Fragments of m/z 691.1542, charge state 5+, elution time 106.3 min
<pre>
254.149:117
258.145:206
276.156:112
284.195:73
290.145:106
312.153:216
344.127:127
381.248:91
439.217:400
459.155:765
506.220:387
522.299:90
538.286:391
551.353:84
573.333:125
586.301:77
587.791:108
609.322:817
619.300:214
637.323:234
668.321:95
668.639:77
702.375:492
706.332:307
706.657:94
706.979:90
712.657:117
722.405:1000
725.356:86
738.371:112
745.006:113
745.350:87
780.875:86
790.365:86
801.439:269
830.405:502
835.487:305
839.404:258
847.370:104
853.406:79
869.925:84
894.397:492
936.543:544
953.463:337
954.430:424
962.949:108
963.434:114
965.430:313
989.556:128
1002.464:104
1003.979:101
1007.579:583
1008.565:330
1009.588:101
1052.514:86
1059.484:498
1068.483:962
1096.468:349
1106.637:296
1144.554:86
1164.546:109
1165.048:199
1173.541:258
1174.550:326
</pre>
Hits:
- EVTLSEHEQKPHYVPMDDPLVATLLAVYEK (prob. 90%)
Elemental formula: C156H243N37O49S
Calculated monoisotopic mass: 3450.7381 Da
Precursor error: -1.0 ppm
Explained intensity: 60%
Bonds covered: 13 of 29
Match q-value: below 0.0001
Organism: Streptococcus mutans
Precursor neutral mass: 3450.735 Da
Residues whose order the peaks leave open: E1-V14, P15-M16, E29-K30
Explained peaks: 276.156 y_2 +EK; 439.217 y_3 +Y; 538.286 y_4 +V; 609.322 y_5 +A; 722.405 y_6 +L; 835.487 y_7 +L; 936.543 y_8 +T; 1007.579 y_9 +A; 1106.637 y_10 +V; 839.404 b_14++; 953.463 b_16++ +PM; 1068.483 b_18++ +DD; 712.657 b_18+++; 745.006 b_19+++ +P; 1173.541 b_20++ +L; 258.145 y_2-H2O; 989.556 y_9-H2O; 312.153 b_3-H2O; 1164.546 b_10-NH3; 780.875 b_13-H2O++; 830.405 b_14-H2O++; 1002.464 b_17-NH3++; 1059.484 b_18-H2O++; 1165.048 b_20-NH3++; 284.195 internal LVA; 344.127 internal PMD; 381.248 internal PLVA; 459.155 internal PMDD
Likely interfering peptide: IKTENPGFDAALNTVQSSQADAVMAGMSITDDR (5+), giving 290.145 y_2; 506.220 y_4; 619.300 y_5; 706.332 y_6; 894.397 y_8; 965.430 y_9; 1096.468 y_10; 1144.554 b_11

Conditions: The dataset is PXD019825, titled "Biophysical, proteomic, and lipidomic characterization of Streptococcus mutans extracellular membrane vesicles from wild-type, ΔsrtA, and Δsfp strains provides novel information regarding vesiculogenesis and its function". Sample: Streptococcus mutans serotype C. Conditions of this sample: material: cytoplasmic membrane; medium: Terleckyj defined medium; genotype: srtA deletion. For digestion, trypsin was used. Acquisition instrument: Q Exactive HF.